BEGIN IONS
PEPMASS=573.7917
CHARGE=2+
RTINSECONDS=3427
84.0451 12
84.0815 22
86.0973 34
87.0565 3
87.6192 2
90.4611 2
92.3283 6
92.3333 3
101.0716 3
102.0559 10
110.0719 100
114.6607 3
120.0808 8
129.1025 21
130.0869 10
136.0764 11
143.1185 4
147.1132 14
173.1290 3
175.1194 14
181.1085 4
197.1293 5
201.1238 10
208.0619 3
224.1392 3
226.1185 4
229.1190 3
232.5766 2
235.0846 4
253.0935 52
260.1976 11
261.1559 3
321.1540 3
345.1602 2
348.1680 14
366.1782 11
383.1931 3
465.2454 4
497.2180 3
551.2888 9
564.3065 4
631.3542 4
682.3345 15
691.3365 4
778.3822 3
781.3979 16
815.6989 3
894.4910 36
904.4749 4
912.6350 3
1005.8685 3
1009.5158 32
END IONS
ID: HDLVMNVYR, 0.99
Modified residues: none | Formula: C50H79N15O14S | Calculated mass: 1145.5652 Da | Explained intensity: 66% | Backbone bonds with an ion: 6 of 8 | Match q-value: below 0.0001 | Source protein: Fatty acid synthase (Fasn, P19096) | Location: 1492-1500 | Stretches of unproven order: N6-Y8
Marked peaks: immonium H (110.07), b2 (253.09), y7 (894.49), immonium L/I (86.10), y8 (1009.52), y6 (781.40), y5 (682.33), b3-H2O (348.17), y1 (175.12), immonium Y (136.08), b3 (366.18), int(DL-CO) (201.12), y4 (551.29), b2-H2O (235.08), b4 (465.25), y2-NH3 (321.15), int(DL) (229.12), immonium N (87.06), int(VMN) (345.16)

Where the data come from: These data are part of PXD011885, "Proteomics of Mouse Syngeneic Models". Sampled organism(s): Mus musculus. Conditions of this sample: strain: A20; tumor type: B cell lymphoma; extract: membrane-enriched fraction. The proteins were cleaved with trypsin. The measurements used Q Exactive as the mass spectrometer and HCD for fragmentation.